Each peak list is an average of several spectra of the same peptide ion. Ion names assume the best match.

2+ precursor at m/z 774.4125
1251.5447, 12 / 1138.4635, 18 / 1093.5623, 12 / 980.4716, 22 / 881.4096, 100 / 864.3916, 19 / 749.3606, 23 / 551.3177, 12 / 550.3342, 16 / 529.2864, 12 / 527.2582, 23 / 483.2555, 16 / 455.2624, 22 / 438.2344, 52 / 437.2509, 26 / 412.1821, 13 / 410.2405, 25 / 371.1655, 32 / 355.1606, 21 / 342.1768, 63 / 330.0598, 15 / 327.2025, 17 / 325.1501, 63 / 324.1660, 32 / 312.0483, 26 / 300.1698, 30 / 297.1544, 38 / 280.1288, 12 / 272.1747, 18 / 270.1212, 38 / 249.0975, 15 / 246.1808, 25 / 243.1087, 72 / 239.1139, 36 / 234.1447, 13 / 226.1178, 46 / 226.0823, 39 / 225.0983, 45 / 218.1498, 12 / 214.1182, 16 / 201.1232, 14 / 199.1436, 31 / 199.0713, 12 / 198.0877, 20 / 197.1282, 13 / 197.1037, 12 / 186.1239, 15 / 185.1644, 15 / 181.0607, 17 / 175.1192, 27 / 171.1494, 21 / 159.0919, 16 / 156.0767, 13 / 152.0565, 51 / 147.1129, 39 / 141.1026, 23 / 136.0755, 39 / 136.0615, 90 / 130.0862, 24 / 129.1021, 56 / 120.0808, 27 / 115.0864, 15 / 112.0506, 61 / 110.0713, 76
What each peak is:
- imm. H, 110.0713
- internal NV-CO, 186.1239
- internal VP, 197.1282
- internal VT, 201.1232
- internal NV, 214.1182
- b2-H2O, 225.0983
- b2-NH3, 226.0823
- internal PQ, 226.1178
- internal TH, 239.1139
- b2, 243.1087
- y2, 270.1212
- b3-H2O, 324.1660
- b3-NH3, 325.1501
- internal NVL, 327.2025
- b3, 342.1768
- internal PQE, 355.1606
- y3, 371.1655
- internal PQEG, 412.1821
- b4-H2O, 437.2509
- b4-NH3, 438.2344
- b4, 455.2624
- y5, 527.2582
- b5-H2O, 550.3342
- b5-NH3, 551.3177
- y8-NH3, 864.3916
- y8, 881.4096
- y9, 980.4716
- y10, 1093.5623
Match: QNVLLVPQEGVTHN (confidence 0.99)
Formula: C67H110N20O22; Calculated monoisotopic mass: 1546.8104 Da; Bond coverage: 8 of 13

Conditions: organism=Escherichia coli. Note that fragmentation was by HCD.